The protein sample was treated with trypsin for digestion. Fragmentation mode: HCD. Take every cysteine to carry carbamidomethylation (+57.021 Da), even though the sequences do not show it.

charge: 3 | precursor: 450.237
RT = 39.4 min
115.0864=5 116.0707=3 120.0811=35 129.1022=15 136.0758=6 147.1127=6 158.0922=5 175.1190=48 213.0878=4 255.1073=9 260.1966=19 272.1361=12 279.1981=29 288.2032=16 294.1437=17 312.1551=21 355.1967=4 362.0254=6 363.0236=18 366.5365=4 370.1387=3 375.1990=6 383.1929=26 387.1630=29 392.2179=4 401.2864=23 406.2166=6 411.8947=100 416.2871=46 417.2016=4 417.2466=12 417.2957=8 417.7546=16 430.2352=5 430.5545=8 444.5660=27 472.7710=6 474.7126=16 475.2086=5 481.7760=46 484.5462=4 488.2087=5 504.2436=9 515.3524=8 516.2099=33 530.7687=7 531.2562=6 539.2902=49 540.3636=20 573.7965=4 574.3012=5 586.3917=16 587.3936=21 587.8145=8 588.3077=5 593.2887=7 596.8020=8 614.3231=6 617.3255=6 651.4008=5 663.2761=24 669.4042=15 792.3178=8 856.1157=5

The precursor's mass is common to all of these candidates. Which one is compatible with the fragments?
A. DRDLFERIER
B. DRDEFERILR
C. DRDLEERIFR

Option: B; peptide: DRDEFERILR. The matched b and y ions number 6 for A, 13 for B and 5 for C.

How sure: 99%
Peak annotations: 120.0811 = immonium F | 158.0922 = y1-NH3 | 175.1190 = y1 | 255.1073 = b2-NH3 | 272.1361 = b2 | 279.1981 = y4^2 | 288.2032 = y2 | 370.1387 = b3-NH3 | 387.1630 = b3 | 401.2864 = y3 | 411.8947 = y9^3 | 444.5660 = precursor-NH3^3 | 472.7710 = y7-H2O^2 | 474.7126 = b7^2 | 481.7760 = y7^2 | 488.2087 = a4 | 516.2099 = b4 | 531.2562 = b8^2 | 539.2902 = y8^2 | 540.3636 = y4-NH3 | 663.2761 = b5 | 669.4042 = y5-NH3 | 792.3178 = b6